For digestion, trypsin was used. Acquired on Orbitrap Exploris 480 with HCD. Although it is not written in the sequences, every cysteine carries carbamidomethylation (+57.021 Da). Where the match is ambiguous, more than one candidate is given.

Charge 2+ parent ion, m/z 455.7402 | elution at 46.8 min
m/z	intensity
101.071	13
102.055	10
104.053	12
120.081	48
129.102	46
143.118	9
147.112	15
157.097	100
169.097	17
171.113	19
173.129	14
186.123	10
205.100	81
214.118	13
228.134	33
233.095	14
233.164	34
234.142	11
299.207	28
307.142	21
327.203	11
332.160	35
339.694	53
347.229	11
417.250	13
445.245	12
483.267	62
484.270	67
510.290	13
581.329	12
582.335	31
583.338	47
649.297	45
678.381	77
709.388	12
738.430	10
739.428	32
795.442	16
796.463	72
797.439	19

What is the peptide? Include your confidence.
{"TMPAYISK": "99%"}

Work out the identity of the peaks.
{"imm M": 104.05, "y1-H2O": 129.10, "y1": 147.11, "a2": 205.10, "b2": 233.10, "y2": 234.14, "internal-PAY": 332.16, "y6^2+": 339.69, "y3": 347.23, "internal-PAYI": 445.25, "y4": 510.29, "y5": 581.33, "y6": 678.38}
Apparently also in the isolation window: LGGVVPNPR (2+), giving b2 171.11, b3 228.13, b4 327.20, y4 483.27, y5 582.34, y8 795.44